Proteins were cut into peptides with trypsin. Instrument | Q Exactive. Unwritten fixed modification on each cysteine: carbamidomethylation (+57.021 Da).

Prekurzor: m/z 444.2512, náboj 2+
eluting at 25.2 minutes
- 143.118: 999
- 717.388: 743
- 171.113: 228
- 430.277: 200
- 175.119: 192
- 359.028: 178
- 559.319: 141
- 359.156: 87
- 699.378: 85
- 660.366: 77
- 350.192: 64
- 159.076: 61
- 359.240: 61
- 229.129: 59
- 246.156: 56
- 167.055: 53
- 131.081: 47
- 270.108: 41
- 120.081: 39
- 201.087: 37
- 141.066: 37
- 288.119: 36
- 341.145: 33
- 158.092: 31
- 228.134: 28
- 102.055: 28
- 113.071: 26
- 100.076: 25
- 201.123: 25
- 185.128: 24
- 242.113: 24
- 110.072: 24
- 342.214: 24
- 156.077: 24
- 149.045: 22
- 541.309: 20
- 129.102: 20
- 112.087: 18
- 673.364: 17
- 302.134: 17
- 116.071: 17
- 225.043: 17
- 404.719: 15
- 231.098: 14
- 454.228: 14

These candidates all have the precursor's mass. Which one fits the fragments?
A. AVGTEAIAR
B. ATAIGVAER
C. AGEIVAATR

Choice A, AVGTEAIAR. Matched b and y ions stand at 9 for A, 1 for B and 1 for C.

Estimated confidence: 99%
What each peak is:
m/z 102.055: E immonium
m/z 112.087: R-NH3 immonium
m/z 131.081: GT-CO internal
m/z 141.066: GT-H2O internal
m/z 143.118: a2
m/z 158.092: y1-NH3
m/z 159.076: GT internal
m/z 171.113: b2
m/z 175.119: y1
m/z 185.128: AI internal
m/z 201.087: EA internal
m/z 228.134: b3
m/z 229.129: y2-NH3
m/z 231.098: TE internal
m/z 246.156: y2
m/z 270.108: GTE-H2O internal
m/z 288.119: GTE internal
m/z 302.134: TEA internal
m/z 342.214: y3-NH3
m/z 350.192: y7-H2O²⁺
m/z 359.156: GTEA internal
m/z 359.240: y3
m/z 430.277: y4
m/z 541.309: y5-H2O
m/z 559.319: y5
m/z 660.366: y6
m/z 699.378: y7-H2O
m/z 717.388: y7